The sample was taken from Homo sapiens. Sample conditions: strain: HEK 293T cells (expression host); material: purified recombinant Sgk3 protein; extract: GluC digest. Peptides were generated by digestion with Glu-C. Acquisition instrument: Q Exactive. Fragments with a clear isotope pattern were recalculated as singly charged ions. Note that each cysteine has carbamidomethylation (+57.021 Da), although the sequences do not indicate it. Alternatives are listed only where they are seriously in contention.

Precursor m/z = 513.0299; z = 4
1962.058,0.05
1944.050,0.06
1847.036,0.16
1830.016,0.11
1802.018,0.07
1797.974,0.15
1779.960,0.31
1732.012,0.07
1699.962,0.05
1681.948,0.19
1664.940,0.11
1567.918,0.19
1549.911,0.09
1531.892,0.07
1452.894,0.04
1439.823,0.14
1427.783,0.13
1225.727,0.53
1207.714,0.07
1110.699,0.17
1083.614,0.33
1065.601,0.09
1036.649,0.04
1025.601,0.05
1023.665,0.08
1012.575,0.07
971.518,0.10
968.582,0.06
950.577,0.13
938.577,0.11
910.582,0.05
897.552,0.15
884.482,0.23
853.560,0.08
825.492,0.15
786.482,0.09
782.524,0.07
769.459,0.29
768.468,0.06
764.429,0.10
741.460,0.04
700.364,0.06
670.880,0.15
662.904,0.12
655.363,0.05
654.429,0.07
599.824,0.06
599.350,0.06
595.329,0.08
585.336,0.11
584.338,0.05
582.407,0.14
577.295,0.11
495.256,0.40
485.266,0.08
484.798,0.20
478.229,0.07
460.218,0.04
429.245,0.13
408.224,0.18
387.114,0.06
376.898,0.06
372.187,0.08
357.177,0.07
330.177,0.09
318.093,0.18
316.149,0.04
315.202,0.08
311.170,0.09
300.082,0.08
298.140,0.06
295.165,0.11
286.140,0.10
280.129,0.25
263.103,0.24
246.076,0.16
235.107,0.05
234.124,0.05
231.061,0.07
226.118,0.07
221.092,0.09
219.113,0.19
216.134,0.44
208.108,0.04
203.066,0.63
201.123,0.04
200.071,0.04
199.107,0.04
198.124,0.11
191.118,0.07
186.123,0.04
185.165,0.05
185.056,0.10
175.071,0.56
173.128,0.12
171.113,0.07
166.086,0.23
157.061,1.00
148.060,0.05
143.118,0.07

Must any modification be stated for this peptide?
None to report.

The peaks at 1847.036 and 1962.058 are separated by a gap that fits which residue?
It works out to 115.022, which fits aspartate (D) (residue mass 115.027).

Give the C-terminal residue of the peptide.
F, that is, phenylalanine.

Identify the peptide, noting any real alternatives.
SDDSILRLAKADGIVSKNF (prob. 99%)

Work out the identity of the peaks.
166.086 -> y1 | 175.071 -> a2 | 185.056 -> b2-H2O | 203.066 -> b2 | 263.103 -> y2-NH3 | 280.129 -> y2 | 286.140 -> internal-DGI | 298.140 -> internal-DSI-H2O | 300.082 -> b3-H2O | 315.202 -> internal-VSK | 316.149 -> internal-DSI | 318.093 -> b3 | 330.177 -> internal-SKN | 357.177 -> internal-ADGI | 372.187 -> internal-KADG | 387.114 -> b4-H2O | 408.224 -> y3 | 429.245 -> internal-VSKN | 478.229 -> y4-NH3 | 495.256 -> y4 | 577.295 -> y5-NH3 | 764.429 -> y7 | 971.518 -> b9 | 1531.892 -> y14 | 1732.012 -> y16 | 1830.016 -> y17-NH3 | 1847.036 -> y17 | 1944.050 -> y18-H2O | 1962.058 -> y18

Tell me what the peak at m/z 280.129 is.
m/z 280.129 is identified as y2, representing the last 2 residues (NF), charge 1+.

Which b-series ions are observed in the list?
b2, b3 and b9.

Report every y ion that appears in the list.
y1, y2, y3, y4, y7, y14, y16, y17 and y18.